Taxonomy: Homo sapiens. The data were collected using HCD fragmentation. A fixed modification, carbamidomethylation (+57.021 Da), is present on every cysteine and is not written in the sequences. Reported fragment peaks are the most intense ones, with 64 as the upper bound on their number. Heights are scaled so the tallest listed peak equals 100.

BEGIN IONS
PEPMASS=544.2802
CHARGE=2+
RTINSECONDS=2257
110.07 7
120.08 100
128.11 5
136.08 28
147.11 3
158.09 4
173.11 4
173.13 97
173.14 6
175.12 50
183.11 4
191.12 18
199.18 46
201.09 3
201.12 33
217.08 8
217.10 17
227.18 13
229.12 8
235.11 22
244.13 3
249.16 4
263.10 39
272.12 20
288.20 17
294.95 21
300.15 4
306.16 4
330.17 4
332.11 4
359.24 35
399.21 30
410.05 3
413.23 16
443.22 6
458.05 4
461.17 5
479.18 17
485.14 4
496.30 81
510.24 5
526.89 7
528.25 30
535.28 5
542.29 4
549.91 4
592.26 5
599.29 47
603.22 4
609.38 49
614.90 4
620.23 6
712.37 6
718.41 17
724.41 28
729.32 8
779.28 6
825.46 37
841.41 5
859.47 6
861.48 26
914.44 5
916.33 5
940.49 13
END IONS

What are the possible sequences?
FDTDIHALR - secure, 99%

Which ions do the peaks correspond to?
120.08: immonium F, 496.30: y4, 175.12: y1, 609.38: y5, 263.10: b2, 825.46: y7, 359.24: y3, 201.12: DI-CO internal, 724.41: y6, 235.11: a2, 479.18: b4, 288.20: y2, 413.23: y7^2, 940.49: y8, 229.12: DI internal, 729.32: b6, 217.08: DT internal, 110.07: immonium H, 535.28: parent-H2O^2, 461.17: b4-H2O, 592.26: b5, 330.17: TDI internal, 332.11: DTD internal, 158.09: y1-NH3

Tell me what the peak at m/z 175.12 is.
Ion y1 is the peak at m/z 175.12: the last residue (R), charge 1+.

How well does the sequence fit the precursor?
By calculation the m/z is 544.2802, which means an error of 0.0 ppm.

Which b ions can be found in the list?
b2, b4, b5 and b6.

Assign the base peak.
You are looking at immonium F at m/z 120.08, which corresponds to the immonium ion of phenylalanine.